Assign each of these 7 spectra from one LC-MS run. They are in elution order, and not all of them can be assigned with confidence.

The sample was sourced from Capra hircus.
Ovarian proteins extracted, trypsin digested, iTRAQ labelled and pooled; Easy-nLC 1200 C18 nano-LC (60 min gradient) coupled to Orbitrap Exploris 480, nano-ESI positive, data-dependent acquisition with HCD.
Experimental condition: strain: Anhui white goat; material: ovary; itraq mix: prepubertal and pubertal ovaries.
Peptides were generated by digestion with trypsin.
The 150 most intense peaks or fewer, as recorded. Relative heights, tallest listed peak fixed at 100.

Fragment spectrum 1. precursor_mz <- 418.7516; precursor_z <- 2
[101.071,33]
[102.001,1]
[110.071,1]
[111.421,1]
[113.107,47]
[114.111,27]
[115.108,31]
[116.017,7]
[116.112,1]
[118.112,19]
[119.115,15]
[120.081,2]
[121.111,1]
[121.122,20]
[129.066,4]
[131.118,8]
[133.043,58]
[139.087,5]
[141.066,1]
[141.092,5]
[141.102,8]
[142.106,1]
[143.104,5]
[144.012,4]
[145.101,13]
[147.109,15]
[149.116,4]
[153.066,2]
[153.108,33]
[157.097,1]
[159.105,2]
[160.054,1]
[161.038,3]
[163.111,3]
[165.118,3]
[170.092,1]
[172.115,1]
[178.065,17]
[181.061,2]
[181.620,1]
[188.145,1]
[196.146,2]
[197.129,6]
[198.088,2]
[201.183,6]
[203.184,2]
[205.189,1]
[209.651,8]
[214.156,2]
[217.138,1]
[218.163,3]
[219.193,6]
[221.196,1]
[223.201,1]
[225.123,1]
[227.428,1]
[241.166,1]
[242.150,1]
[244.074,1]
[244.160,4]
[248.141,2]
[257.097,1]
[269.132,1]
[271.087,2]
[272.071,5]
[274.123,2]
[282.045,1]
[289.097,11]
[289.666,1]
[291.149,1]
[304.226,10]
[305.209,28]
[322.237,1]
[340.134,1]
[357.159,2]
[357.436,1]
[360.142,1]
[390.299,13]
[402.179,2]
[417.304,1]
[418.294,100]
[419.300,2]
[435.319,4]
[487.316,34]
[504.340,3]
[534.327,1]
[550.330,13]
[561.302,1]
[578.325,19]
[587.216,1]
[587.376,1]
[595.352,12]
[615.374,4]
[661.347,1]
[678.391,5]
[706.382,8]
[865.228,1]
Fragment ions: none made
Possible peptides: no confident match

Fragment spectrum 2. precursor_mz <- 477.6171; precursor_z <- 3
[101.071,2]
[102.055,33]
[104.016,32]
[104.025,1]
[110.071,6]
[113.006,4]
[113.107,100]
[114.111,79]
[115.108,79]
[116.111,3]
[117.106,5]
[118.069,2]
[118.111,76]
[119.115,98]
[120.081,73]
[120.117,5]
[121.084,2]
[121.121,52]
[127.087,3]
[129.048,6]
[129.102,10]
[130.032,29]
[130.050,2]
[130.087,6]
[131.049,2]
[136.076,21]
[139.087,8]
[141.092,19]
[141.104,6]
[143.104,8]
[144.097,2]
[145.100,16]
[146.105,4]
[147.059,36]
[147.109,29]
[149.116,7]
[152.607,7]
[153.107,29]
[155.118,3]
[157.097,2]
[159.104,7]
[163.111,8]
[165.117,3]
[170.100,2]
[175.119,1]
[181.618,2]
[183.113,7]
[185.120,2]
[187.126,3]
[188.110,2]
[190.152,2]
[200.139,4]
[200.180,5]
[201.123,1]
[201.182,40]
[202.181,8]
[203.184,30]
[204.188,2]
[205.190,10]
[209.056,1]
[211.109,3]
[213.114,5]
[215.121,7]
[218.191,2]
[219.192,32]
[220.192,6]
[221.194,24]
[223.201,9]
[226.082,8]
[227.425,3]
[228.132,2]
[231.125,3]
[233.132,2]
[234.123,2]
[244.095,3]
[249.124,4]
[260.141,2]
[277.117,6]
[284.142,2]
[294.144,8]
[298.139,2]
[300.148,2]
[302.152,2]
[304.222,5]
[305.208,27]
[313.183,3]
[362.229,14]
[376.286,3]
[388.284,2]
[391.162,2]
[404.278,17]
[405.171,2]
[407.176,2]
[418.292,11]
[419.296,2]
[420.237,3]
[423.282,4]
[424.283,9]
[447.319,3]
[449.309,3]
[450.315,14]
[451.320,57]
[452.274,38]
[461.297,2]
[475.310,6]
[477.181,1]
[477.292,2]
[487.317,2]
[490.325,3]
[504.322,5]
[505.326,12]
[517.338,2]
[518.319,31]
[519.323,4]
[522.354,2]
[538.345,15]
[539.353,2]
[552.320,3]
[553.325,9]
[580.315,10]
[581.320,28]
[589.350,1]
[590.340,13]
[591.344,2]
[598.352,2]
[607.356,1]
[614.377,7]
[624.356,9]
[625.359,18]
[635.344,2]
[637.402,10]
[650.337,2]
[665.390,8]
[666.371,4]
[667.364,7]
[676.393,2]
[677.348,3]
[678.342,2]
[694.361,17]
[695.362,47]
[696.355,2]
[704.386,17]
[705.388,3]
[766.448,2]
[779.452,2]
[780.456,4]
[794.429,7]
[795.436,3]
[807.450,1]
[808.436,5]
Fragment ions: E immonium 102.06, tag reporter 113.11, tag reporter 114.11, tag reporter 115.11, tag reporter 116.11, tag reporter 117.11, tag reporter 118.11, tag reporter 119.12, tag reporter 120.12, tag reporter 121.12, whole tag 305.21, a1 376.29, b1 404.28, a2 490.33, b2 518.32, b2 iso1 519.32, y2 538.35, y2 iso1 539.35, b3 665.39, y4 766.45, b4 794.43, b4 iso1 795.44
Possible peptides:
  (+304.21)-VNFEVSK(+304.21) 0.85
  other 0.15

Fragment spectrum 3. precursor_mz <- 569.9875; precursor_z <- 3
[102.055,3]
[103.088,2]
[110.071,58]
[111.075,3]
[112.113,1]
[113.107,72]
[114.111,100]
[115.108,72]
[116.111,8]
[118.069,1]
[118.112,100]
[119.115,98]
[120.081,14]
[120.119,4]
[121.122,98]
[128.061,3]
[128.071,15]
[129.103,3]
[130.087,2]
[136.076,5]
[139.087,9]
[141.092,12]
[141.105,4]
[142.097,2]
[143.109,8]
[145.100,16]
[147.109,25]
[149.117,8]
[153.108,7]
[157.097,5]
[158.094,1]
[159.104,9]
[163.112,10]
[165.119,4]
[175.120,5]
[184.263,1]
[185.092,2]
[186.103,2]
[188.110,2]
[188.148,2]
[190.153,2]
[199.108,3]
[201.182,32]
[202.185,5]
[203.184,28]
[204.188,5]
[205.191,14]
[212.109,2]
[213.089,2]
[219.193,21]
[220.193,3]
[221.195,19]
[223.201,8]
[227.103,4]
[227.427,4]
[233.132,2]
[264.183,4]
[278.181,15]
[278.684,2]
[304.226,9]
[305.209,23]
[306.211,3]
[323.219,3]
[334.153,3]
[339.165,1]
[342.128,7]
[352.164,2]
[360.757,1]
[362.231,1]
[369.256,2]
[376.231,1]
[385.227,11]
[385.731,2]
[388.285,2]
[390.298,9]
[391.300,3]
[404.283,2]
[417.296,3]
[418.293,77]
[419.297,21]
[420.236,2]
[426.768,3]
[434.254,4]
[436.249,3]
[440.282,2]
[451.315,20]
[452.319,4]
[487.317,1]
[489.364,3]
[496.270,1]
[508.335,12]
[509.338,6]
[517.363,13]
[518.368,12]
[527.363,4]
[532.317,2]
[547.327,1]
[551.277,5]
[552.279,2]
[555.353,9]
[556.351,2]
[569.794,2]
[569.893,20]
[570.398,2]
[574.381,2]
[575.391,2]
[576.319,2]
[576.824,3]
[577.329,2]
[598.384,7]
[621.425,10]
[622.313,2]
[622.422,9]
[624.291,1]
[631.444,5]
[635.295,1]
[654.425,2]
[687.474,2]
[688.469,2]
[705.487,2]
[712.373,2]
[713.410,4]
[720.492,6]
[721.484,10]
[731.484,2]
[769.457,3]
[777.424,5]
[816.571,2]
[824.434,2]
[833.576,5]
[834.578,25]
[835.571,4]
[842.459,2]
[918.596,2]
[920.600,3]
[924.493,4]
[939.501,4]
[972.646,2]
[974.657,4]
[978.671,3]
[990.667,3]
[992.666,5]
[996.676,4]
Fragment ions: none made
Possible peptides: unknown

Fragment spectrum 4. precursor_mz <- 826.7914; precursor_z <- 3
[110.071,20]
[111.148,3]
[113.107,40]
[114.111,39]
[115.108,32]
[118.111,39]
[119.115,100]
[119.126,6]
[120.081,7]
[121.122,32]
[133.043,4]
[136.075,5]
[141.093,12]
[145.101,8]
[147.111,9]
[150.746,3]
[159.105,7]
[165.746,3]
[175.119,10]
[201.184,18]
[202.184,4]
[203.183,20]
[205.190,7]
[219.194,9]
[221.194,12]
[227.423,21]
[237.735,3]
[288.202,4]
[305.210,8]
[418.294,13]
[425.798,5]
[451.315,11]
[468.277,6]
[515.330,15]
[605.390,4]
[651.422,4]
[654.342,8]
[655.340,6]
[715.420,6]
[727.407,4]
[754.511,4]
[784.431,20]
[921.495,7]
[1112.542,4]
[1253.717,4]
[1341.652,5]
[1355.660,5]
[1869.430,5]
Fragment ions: H immonium 110.07, tag reporter 113.11, tag reporter 114.11, tag reporter 115.11, tag reporter 118.11, tag reporter 119.12, tag reporter 121.12, Y immonium 136.08, y1 175.12, y2 288.20, whole tag 305.21, b1 418.29, b2(2+) 425.80, y4 515.33, b6(2+) 715.42, y6 727.41, y7 784.43, y8 921.50, y11 1341.65
Possible peptides:
  (+304.21)-LK(+304.21)TWYEQHGPDLNLR 0.99

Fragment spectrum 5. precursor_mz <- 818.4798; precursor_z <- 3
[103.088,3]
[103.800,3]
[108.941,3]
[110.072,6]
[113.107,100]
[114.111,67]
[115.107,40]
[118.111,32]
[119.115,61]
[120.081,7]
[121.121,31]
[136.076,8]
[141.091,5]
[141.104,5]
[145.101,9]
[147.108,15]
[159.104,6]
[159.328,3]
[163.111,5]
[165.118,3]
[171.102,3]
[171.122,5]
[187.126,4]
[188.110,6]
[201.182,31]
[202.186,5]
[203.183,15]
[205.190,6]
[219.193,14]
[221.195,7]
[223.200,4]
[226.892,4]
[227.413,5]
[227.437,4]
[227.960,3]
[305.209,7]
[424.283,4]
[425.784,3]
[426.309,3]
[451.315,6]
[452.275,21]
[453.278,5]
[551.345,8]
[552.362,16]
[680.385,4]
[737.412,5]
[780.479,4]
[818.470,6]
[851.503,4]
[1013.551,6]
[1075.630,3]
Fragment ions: tag reporter 113.11, tag reporter 114.11, tag reporter 115.11, tag reporter 118.11, tag reporter 119.12, tag reporter 121.12, Y immonium 136.08, whole tag 305.21, a1 424.28, y1 451.32, b1 452.28, b1 iso1 453.28, b2 551.35, y2 552.36, b3 680.39, b4 737.41, y4 780.48, b6 1013.55
Possible peptides:
  (+304.21)-FVEGLYK(+304.21)VELDTK(+304.21) 0.90

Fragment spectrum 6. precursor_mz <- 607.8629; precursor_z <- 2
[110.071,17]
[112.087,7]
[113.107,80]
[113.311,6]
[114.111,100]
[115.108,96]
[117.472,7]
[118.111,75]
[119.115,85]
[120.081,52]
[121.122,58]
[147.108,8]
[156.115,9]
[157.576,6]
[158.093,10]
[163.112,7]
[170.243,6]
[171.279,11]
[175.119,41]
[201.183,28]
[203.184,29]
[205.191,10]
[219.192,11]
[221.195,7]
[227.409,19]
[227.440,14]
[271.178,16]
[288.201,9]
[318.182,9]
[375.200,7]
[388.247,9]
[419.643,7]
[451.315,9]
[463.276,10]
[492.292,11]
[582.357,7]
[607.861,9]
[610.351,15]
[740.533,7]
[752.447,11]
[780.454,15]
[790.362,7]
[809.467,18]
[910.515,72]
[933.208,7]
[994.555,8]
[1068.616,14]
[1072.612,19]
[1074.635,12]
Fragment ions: R-17 immonium 112.09, tag reporter 113.11, tag reporter 114.11, tag reporter 115.11, tag reporter 118.11, tag reporter 119.12, tag reporter 121.12, y1-17 158.09, y1 175.12, y2-17 271.18, y2 288.20, GFL internal 318.18, GFLG internal 375.20, b2 463.28, y4 492.29, a3 582.36, precursor(2+) 607.86, b3 610.35, y6 752.45, b5 780.45, y7 809.47
Possible peptides:
  (+304.21)-TGFLGFLR 0.95

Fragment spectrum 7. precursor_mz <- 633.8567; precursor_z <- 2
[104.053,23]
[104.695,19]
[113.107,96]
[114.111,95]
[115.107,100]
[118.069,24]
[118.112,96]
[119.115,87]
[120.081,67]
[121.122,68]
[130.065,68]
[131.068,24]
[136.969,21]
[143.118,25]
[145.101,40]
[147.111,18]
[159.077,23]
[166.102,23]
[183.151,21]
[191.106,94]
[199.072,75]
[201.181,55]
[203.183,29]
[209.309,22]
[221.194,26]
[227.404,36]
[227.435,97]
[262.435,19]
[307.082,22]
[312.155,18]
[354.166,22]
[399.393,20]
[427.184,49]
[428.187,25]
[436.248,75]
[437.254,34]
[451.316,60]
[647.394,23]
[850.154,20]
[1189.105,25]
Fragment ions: none made
Possible peptides: unassigned